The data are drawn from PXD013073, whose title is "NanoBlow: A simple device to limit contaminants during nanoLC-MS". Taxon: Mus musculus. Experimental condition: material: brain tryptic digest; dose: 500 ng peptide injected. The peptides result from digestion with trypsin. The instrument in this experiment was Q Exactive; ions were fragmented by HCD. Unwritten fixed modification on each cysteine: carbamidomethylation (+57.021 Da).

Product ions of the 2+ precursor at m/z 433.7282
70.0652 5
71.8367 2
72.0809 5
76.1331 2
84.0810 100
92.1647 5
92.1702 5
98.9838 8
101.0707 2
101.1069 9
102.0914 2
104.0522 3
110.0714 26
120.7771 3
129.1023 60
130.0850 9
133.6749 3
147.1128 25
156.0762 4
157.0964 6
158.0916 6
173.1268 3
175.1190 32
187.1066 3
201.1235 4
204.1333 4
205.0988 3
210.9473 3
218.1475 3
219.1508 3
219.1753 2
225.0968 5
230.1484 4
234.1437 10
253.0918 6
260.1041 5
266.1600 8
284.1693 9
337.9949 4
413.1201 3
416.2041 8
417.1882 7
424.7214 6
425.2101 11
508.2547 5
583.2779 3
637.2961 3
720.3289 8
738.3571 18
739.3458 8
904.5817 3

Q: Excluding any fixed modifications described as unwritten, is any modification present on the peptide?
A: None.

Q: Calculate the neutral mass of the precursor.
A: With 1.00728 as the proton mass, (m/z − 1.00728) × 2 = 865.442 Da.

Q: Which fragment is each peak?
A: 147.1128 = y1; 284.1693 = y2; 508.2547 = y4; 637.2961 = y5; 738.3571 = y6; 230.1484 = b2; 583.2779 = b5; 720.3289 = b6; 129.1023 = y1-H2O; 130.0850 = y1-NH3; 266.1600 = y2-H2O; 101.1069 = a1; 424.7214 = precursor-H2O++; 425.2101 = precursor-NH3++; 84.0810 = K-NH3 immonium; 110.0714 = H immonium

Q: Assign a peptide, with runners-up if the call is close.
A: KTESHHK
Confidence in the match: confident, 99%